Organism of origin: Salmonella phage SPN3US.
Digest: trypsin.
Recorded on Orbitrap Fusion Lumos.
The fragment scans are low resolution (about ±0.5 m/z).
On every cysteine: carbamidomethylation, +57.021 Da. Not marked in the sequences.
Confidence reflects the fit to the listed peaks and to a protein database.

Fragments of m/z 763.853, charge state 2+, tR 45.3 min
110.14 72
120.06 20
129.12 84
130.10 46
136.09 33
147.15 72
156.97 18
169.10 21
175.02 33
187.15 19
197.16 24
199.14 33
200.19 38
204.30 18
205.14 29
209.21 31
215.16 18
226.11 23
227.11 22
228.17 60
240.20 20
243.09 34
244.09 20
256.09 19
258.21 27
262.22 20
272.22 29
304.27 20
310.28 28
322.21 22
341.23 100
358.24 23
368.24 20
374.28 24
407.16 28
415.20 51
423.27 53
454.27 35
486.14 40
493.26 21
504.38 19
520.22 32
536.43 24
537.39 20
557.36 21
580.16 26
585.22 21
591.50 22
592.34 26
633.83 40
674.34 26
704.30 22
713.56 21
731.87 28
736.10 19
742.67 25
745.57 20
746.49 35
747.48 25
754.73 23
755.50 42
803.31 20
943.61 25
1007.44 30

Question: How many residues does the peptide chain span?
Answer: The peptide is 16 residues long.

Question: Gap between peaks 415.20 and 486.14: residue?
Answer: The step is 70.94; alanine (A) has residue mass 71.04 and matches it.

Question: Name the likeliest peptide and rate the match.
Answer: FGVSEGM[+15.9949]VM[+15.9949]AAGPGGK 99%

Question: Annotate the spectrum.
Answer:
y1-H2O	129.12
y1	147.15
y5	415.20
y6	486.14
y3-H2O	243.09
b5	520.22
y11	1007.44
b2	205.14
y4	358.24
prec-H2O++	754.73
y8	704.30
y7	557.36
b3	304.27
y9	803.31
y11++	504.38
b2-H2O or y2-NH3	187.15

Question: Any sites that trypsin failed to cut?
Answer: No missed sites.

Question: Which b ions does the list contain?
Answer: b2, b3 and b5.

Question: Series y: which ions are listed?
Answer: y1, y4, y5, y6, y7, y8, y9 and y11.

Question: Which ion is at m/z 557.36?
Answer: m/z 557.36 is due to y7, that is, the last 7 residues (AAGPGGK), charge 1+.